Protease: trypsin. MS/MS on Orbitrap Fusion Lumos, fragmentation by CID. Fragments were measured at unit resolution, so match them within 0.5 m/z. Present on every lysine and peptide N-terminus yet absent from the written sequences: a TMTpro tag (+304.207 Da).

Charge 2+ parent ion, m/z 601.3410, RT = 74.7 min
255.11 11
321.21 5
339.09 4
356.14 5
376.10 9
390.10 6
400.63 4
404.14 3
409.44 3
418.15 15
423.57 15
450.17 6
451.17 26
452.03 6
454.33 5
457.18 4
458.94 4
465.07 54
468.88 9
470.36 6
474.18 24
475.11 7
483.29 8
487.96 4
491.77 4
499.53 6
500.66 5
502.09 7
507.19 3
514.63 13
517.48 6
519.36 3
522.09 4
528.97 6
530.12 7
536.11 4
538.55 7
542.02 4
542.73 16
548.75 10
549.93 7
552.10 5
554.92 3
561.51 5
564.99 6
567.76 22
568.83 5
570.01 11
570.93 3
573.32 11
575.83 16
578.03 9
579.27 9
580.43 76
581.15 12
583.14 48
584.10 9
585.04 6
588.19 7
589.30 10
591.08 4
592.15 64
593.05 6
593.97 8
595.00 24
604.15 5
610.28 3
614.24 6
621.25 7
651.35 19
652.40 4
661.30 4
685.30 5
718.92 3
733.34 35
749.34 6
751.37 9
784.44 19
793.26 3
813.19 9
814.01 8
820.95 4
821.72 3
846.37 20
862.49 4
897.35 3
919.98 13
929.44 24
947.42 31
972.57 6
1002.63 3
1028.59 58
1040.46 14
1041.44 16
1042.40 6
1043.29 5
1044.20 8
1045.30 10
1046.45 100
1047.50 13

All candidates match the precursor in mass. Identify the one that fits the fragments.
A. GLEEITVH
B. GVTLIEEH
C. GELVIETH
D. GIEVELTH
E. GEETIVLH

Answer: A

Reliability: 0.90
Annotation: y2 255.11 | y3 356.14 | y4-18 451.17 | y4-18 isotope 452.03 | b2-18 457.18 | precursor-18^2+ 592.15 | b3 604.15 | b4 733.34 | b5 846.37 | b6-18 929.44 | b6 947.42 | b7-18 1028.59 | b7 1046.45 | b7 isotope 1047.50